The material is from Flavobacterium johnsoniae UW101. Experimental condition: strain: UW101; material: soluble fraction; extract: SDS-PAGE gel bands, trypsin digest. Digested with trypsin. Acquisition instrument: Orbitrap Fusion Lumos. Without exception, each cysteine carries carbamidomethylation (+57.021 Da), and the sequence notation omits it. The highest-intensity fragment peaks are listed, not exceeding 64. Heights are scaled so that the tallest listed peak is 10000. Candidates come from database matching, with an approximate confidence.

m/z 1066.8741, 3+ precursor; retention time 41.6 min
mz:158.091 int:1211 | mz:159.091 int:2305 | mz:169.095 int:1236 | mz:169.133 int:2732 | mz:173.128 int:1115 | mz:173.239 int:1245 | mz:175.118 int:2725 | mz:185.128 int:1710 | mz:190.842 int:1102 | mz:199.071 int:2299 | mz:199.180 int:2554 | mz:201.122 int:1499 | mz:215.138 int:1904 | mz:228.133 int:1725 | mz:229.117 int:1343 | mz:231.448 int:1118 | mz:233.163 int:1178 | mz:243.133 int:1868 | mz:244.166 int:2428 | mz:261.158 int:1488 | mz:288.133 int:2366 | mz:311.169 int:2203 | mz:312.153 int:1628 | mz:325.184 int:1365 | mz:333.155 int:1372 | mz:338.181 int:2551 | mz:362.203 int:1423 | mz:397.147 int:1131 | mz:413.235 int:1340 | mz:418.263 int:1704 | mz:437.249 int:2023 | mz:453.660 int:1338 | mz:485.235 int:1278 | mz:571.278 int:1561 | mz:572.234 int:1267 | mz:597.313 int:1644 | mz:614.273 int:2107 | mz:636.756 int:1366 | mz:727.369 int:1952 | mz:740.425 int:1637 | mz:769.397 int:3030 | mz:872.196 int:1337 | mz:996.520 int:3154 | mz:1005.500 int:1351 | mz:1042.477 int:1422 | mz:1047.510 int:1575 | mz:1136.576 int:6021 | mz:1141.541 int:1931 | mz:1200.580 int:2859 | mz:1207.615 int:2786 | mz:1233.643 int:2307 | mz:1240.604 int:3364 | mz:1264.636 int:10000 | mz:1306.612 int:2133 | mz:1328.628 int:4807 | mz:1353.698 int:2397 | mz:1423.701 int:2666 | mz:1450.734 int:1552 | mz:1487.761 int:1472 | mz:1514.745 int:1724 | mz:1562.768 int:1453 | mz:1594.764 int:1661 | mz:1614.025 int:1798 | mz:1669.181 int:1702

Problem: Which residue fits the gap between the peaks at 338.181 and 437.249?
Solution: Difference 99.068, in line with valine (V) (residue mass 99.068).

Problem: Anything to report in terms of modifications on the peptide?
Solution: Yes. Reportable: oxidation on M21.

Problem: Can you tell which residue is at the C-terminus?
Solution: R = arginine.

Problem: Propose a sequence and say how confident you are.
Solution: IENQEINKGDVIIFASVGAGM[Oxidation]NINAFVYR
ID confidence: 99%

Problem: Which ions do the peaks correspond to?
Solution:
- 158.091: y1-NH3
- 175.118: y1
- 215.138: a2
- 228.133: internal-VGA
- 243.133: b2
- 333.155: internal-NAF
- 338.181: y2
- 437.249: y3
- 485.235: b4
- 571.278: b10²⁺
- 614.273: b5
- 727.369: b6
- 769.397: y6
- 996.520: y8
- 1136.576: y10-CH4SO
- 1141.541: b10
- 1200.580: y10
- 1207.615: y11-CH4SO
- 1240.604: b11
- 1264.636: y12-CH4SO
- 1328.628: y12
- 1353.698: b12
- 1450.734: y14-CH4SO
- 1514.745: y14

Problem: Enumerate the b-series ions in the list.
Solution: b2, b4, b5, b6, b10, b11 and b12.

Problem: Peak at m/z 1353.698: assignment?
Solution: The peak at m/z 1353.698 is assigned to b12, which represents the first 12 residues (IENQEINKGDVI), charge 1+.

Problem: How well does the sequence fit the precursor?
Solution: Calculated m/z 1066.8799 implies an error of -5.5 ppm.

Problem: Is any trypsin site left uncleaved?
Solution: 1 found, after K8.